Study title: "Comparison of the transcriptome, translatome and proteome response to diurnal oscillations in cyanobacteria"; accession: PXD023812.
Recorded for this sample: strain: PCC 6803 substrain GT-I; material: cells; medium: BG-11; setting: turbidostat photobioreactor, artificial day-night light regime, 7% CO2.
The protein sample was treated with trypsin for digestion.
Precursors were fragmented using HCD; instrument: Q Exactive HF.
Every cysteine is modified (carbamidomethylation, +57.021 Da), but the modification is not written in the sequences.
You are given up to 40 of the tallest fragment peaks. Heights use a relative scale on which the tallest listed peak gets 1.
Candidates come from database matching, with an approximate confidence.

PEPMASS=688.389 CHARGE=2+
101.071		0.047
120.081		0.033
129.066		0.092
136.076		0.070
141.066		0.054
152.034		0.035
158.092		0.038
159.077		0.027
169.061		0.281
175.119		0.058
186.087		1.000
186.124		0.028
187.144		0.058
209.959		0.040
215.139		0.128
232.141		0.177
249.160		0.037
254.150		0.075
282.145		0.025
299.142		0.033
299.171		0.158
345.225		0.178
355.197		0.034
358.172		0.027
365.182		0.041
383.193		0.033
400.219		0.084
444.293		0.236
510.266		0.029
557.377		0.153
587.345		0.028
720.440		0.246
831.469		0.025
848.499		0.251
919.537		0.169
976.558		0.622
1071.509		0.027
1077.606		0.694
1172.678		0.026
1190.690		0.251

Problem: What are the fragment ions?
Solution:
101.071  imm Q
129.066  int(GA)
136.076  imm Y
141.066  int(TG-H2O)
158.092  a2
159.077  int(TG)
169.061  b2-NH3
175.119  y1
186.087  b2
187.144  int(LT-CO)
215.139  int(LT)
232.141  y2
282.145  b3-NH3
299.171  b3
345.225  y3
358.172  int(TGAQ)
383.193  b4-NH3
400.219  b4
444.293  y4
510.266  b6-H2O
557.377  y5
720.440  y6
831.469  y7-NH3
848.499  y7
919.537  y8
976.558  y9
1077.606  y10
1172.678  y11-H2O
1190.690  y11

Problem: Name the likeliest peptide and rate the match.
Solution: {"GQLTGAQYIVLGR": "99%"}